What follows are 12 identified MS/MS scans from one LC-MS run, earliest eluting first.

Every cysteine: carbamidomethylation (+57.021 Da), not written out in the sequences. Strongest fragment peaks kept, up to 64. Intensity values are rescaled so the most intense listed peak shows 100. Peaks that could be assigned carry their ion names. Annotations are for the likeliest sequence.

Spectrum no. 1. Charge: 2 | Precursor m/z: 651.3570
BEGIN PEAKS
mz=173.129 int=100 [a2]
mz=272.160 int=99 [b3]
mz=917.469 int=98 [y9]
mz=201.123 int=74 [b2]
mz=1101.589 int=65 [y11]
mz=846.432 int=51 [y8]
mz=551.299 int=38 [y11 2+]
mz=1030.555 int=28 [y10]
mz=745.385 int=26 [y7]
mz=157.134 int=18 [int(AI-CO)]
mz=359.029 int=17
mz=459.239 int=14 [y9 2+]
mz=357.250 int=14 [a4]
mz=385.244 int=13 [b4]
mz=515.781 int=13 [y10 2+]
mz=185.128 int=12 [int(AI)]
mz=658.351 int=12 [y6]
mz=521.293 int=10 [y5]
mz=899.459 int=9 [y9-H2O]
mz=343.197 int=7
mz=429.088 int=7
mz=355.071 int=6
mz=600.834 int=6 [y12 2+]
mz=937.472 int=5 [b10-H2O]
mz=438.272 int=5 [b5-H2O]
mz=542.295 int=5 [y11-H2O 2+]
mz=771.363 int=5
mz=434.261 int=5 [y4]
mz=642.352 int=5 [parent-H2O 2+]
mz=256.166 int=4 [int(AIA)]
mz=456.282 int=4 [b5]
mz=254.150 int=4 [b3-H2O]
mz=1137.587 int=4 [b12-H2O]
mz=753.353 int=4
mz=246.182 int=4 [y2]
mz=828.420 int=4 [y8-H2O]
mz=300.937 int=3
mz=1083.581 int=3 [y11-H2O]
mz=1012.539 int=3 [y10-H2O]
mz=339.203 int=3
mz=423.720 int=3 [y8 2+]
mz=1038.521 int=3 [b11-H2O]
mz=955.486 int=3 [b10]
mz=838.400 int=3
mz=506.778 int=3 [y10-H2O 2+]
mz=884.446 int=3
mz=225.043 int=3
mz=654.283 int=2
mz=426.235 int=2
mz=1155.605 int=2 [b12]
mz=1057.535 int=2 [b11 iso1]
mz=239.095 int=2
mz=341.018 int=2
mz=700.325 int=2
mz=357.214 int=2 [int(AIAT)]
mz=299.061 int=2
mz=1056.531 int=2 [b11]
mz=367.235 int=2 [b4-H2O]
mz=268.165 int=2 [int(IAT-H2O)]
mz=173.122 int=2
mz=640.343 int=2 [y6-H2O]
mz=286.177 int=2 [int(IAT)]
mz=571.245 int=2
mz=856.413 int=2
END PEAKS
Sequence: TVAIATSHSSTVK [0.99]
Bond coverage: 12 of 12

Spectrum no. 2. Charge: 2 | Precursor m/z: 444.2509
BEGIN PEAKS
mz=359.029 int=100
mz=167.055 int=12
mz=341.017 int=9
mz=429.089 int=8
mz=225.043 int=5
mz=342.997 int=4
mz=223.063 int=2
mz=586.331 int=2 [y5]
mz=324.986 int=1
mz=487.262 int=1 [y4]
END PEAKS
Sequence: TSIVSQPR [0.90]
Bond coverage: 2 of 7

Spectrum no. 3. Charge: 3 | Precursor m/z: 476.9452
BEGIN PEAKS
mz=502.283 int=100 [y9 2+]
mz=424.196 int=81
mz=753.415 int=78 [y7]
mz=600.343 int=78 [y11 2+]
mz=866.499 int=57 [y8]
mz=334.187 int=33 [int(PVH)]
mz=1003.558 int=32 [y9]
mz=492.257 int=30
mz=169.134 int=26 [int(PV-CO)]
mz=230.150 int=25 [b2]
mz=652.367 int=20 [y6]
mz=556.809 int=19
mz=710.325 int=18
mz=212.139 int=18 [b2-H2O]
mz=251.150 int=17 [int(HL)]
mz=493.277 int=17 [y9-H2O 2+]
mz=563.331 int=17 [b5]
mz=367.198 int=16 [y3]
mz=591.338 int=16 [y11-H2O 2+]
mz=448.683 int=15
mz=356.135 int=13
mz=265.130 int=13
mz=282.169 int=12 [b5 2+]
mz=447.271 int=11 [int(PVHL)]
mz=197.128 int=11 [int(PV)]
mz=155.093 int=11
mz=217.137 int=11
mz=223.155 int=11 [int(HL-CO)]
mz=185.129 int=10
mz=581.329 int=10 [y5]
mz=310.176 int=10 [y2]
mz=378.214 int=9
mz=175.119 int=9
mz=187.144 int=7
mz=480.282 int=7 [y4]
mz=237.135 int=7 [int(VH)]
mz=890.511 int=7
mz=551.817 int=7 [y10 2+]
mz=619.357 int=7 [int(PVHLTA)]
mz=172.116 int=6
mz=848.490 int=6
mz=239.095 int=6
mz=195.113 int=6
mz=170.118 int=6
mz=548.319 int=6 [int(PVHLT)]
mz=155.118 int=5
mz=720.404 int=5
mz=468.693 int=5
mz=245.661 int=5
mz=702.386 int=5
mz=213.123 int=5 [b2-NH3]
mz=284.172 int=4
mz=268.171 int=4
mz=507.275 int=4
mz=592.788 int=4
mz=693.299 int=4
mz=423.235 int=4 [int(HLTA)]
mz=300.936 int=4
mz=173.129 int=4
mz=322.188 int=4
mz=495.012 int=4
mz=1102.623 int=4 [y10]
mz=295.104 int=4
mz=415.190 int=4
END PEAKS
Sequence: TKPVHLTATLGYK [0.99]
Bond coverage: 10 of 12

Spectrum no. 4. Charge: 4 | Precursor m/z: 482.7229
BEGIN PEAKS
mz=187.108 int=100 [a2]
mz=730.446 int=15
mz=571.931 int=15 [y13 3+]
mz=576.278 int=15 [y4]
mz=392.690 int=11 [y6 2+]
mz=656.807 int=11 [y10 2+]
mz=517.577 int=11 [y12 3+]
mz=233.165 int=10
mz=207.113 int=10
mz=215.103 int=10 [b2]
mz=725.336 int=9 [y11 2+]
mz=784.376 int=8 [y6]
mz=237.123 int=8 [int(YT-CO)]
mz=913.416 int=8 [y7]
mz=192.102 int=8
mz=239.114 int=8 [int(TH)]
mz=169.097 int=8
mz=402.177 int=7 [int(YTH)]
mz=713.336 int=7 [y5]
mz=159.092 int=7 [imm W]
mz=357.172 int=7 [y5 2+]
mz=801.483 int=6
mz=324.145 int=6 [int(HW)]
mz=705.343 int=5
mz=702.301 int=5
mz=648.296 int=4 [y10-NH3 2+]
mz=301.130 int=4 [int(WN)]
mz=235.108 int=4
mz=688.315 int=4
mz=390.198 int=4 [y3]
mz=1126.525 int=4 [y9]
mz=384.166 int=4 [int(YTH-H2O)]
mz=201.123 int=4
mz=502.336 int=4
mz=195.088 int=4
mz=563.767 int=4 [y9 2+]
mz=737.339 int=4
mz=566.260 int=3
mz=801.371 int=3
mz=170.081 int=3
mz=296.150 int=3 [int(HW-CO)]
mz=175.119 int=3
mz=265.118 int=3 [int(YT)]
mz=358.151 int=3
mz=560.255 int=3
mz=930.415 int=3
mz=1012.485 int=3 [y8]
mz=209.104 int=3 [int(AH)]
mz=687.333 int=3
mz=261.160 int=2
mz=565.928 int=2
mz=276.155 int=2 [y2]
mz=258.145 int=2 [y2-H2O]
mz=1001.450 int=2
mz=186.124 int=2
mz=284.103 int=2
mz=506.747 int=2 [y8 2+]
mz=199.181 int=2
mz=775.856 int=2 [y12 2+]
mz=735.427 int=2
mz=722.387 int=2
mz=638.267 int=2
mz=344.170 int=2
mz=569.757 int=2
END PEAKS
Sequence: DVYTHWNVEAHWNEK [0.99]
Bond coverage: 12 of 14

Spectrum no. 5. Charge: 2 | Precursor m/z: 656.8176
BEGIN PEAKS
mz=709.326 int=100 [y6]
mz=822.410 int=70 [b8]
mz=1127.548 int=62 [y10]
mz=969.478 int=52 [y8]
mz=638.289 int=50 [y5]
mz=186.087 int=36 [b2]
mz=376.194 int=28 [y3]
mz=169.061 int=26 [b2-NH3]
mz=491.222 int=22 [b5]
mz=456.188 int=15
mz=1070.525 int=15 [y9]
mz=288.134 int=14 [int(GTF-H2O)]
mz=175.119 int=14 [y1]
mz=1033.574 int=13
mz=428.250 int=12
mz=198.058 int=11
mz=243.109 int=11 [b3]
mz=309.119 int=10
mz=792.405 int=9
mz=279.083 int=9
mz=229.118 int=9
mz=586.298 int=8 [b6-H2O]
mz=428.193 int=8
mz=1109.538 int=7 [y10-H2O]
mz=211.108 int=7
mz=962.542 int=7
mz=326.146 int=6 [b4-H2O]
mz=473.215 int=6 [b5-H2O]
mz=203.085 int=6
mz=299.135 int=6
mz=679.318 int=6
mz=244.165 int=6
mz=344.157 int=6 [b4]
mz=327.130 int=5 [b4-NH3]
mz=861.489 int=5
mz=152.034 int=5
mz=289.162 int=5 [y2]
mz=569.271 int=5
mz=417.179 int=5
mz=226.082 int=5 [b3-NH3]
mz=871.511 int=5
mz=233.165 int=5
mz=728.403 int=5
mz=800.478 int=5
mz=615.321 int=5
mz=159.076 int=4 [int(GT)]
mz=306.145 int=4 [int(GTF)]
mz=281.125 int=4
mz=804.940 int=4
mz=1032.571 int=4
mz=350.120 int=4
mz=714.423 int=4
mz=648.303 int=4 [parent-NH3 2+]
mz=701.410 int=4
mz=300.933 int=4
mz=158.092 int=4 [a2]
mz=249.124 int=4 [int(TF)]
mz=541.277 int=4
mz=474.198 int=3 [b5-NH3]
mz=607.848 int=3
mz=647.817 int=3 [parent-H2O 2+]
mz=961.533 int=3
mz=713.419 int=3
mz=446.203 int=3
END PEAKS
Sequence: GQGTFLAFDSNR [0.99]
Bond coverage: 10 of 11
Likely interfering peptide: M(+15.99)MATFSVVPSPK (2+, m/z 655.83): y2 244.165, b2 279.083, b3 350.120, y4 428.250, y7 713.419, y9 961.533, y10 1032.571

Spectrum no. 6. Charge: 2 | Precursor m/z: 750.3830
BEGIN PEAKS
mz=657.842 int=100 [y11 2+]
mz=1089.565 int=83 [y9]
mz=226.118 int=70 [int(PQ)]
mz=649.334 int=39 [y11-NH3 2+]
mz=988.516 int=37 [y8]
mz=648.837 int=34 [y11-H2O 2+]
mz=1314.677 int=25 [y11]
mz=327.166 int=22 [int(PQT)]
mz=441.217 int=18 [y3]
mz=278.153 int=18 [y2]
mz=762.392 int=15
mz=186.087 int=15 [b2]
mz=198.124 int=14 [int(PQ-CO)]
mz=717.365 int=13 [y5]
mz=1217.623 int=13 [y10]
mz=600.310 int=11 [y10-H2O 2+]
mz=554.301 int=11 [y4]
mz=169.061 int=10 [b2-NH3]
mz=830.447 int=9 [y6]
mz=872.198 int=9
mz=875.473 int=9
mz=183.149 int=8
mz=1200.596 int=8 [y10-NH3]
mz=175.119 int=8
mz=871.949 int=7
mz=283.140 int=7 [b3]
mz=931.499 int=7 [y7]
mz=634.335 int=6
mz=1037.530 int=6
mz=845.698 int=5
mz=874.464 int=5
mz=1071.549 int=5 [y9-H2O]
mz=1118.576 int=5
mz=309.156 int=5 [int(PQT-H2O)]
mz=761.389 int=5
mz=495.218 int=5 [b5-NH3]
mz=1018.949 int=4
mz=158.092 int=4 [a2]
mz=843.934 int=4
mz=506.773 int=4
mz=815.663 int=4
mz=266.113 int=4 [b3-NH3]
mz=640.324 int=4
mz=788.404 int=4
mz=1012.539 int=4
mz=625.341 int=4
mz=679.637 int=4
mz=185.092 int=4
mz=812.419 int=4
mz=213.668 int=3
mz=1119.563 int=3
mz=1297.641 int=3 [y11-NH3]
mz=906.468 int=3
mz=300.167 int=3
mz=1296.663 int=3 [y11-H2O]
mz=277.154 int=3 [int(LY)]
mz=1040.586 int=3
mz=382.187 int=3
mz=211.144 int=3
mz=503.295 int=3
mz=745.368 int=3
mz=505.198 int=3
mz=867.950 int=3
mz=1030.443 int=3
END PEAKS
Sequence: ANPQTGTLYLYMK [0.99]
Bond coverage: 10 of 12

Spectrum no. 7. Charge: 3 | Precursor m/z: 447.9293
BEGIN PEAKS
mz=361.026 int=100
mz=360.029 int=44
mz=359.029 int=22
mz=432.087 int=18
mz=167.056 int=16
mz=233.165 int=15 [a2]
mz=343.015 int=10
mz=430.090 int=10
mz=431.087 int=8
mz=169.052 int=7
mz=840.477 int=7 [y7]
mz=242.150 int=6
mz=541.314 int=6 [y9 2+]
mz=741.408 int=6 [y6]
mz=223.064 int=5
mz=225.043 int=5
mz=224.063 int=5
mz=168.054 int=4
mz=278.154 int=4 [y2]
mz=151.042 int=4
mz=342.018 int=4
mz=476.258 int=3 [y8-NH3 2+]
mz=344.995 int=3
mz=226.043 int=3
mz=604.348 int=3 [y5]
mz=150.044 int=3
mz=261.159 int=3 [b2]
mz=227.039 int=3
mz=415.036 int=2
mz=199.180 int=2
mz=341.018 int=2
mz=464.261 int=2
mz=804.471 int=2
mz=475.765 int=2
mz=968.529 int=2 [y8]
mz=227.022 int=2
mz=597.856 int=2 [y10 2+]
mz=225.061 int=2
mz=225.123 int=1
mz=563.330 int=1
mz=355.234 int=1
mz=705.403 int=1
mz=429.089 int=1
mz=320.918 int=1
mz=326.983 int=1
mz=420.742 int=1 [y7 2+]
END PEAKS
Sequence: FLLQVHNLVMK [0.90]
Bond coverage: 7 of 10

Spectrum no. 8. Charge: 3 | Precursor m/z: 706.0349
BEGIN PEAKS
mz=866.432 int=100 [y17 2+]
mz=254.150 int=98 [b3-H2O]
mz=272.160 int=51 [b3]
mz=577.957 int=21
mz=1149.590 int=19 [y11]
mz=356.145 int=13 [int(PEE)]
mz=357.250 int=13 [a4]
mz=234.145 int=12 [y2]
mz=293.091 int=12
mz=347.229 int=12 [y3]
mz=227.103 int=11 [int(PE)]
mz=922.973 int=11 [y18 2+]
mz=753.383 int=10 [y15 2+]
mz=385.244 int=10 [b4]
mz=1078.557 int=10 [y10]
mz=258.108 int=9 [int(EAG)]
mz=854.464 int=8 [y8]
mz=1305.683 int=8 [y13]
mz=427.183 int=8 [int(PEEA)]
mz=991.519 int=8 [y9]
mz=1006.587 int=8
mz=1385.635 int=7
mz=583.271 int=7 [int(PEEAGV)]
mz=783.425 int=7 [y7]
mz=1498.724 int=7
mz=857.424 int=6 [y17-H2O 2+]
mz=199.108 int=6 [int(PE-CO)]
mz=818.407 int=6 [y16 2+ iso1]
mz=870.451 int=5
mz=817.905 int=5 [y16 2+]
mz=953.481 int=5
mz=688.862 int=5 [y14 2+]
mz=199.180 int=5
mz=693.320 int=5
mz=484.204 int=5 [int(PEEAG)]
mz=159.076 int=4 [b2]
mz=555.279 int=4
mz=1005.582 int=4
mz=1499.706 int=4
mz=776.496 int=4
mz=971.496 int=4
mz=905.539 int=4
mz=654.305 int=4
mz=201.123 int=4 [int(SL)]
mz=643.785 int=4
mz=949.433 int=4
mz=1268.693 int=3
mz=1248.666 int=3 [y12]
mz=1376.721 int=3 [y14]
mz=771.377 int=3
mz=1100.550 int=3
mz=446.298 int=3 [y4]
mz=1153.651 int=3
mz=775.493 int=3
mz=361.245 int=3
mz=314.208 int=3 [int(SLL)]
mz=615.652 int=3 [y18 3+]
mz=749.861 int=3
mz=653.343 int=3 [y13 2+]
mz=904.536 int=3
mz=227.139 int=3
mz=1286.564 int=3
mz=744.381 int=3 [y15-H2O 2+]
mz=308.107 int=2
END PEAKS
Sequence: ASLLPEEAGVASHASSYVLSK [0.99]
Bond coverage: 16 of 20

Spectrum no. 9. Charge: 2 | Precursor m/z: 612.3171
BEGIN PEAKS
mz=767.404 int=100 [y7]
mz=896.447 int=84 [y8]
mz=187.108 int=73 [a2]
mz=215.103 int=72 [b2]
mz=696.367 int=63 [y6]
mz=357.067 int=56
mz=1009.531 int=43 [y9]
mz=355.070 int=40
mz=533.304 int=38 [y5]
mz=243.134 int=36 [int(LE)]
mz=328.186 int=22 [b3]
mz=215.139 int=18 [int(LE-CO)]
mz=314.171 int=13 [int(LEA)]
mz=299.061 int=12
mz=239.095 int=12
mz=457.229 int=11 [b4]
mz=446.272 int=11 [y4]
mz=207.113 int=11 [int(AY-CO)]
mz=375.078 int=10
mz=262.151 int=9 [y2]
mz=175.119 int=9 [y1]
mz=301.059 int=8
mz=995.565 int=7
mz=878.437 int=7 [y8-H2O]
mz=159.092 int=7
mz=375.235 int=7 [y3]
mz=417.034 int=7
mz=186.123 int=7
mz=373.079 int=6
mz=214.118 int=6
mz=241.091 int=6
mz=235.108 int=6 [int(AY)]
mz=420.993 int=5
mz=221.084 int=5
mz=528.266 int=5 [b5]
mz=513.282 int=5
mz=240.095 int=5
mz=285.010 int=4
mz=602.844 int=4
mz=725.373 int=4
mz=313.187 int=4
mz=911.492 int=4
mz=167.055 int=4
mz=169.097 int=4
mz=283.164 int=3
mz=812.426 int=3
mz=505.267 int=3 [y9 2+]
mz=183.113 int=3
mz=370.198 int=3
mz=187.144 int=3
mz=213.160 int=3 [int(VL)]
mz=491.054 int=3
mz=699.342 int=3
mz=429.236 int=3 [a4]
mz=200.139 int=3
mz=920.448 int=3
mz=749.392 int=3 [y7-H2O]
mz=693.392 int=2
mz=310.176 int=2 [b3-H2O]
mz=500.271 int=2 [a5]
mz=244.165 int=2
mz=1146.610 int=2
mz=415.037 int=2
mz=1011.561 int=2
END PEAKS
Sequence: DVLEAYSAISR [0.99]
Bond coverage: 9 of 10

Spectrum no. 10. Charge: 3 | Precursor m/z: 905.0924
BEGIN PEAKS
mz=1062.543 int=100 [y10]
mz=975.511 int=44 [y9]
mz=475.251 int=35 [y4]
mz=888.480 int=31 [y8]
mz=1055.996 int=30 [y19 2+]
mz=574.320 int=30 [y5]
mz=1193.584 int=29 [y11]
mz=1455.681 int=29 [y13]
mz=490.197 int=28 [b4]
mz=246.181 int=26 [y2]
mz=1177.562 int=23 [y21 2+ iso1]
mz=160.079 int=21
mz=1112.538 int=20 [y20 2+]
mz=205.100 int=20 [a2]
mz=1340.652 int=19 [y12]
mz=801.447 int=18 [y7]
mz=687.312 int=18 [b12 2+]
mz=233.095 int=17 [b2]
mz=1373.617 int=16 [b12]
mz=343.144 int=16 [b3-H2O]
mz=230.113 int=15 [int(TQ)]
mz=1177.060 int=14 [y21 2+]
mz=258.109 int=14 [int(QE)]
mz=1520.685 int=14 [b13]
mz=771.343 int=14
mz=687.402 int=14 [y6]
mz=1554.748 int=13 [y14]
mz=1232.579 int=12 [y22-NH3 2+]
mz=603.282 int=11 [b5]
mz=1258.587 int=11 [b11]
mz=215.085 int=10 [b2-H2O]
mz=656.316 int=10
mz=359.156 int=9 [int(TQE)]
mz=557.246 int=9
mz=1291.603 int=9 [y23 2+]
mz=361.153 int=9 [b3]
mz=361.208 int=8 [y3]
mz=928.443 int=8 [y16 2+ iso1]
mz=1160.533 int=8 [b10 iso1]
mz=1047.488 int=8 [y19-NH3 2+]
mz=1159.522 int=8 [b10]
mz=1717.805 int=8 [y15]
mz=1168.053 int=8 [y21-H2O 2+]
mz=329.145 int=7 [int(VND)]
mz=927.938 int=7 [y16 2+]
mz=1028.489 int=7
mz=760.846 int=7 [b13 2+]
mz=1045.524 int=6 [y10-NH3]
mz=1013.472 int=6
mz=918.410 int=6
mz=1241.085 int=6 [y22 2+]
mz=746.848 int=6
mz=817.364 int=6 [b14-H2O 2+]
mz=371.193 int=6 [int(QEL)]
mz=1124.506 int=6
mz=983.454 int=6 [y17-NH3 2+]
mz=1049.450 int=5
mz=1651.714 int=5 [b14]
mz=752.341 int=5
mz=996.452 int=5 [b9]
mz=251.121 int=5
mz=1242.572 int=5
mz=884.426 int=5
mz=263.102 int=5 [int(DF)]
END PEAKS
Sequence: MTQELGAQHYVDFMSSSNLVNDVK [0.99]
Bond coverage: 20 of 23

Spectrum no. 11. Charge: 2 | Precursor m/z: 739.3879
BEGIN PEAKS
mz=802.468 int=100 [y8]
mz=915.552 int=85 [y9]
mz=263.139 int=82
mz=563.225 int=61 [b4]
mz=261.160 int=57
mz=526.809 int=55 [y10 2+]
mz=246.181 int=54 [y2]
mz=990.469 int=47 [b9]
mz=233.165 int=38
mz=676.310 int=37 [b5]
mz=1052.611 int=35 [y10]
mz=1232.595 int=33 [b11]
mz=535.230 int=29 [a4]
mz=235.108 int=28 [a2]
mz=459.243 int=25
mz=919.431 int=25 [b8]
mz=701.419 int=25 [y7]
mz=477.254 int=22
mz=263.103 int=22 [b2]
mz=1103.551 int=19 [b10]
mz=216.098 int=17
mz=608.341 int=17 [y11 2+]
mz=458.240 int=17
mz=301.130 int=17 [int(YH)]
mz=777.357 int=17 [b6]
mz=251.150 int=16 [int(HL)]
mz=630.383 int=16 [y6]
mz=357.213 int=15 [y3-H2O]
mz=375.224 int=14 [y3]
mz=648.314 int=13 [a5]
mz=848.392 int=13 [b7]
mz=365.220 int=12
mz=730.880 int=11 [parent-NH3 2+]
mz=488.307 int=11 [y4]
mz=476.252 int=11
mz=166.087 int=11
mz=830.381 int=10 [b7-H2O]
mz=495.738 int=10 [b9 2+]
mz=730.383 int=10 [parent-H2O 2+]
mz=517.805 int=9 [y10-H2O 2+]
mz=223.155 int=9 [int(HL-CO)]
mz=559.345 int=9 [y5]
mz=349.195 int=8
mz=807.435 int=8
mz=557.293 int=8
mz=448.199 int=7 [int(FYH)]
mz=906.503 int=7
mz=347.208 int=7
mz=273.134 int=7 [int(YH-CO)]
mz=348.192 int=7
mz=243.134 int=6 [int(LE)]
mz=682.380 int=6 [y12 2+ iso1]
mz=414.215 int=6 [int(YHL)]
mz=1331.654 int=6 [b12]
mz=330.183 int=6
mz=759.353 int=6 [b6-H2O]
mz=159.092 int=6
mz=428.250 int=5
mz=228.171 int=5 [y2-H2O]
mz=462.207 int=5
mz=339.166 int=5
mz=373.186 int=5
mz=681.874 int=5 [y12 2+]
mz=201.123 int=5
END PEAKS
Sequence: DFYHLTAAALEVK [0.99]
Bond coverage: 12 of 12

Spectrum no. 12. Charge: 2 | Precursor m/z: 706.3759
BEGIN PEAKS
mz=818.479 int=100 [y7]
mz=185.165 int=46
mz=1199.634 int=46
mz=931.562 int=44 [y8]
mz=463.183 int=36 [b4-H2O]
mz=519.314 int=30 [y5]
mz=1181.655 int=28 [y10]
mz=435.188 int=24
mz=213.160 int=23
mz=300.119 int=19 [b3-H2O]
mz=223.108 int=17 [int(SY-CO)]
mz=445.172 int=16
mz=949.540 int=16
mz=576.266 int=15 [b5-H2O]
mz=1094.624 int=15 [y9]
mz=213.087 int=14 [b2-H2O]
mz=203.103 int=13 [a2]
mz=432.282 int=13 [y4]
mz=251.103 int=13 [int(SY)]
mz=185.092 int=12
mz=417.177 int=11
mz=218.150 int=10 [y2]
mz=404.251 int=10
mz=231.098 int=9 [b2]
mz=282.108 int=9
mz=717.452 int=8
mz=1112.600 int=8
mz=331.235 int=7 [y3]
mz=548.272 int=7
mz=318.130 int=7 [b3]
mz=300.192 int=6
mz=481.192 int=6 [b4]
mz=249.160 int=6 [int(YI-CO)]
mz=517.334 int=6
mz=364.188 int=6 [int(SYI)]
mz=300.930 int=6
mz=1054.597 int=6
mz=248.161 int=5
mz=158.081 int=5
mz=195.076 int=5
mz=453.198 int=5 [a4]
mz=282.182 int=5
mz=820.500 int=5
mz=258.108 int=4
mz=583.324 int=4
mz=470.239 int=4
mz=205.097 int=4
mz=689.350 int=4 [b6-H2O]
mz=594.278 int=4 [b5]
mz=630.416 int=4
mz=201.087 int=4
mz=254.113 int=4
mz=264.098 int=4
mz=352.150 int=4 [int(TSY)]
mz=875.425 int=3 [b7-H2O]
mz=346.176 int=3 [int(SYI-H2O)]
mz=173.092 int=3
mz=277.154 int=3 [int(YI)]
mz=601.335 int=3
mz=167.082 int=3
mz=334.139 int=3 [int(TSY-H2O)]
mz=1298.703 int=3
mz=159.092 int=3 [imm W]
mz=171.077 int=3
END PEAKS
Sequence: ETSYILWSTLAK [0.99]
Bond coverage: 8 of 11

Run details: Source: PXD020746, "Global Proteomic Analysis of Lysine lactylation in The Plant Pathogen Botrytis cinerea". Sample conditions: organism: Botrytis cinerea; strain: B05.10; material: mycelium; genotype: wild type; medium: YEPD; extract: anti-lactyllysine enriched tryptic peptides. Peptides were produced with trypsin as the protease. The instrument was Q Exactive HF, and the fragmentation method was HCD.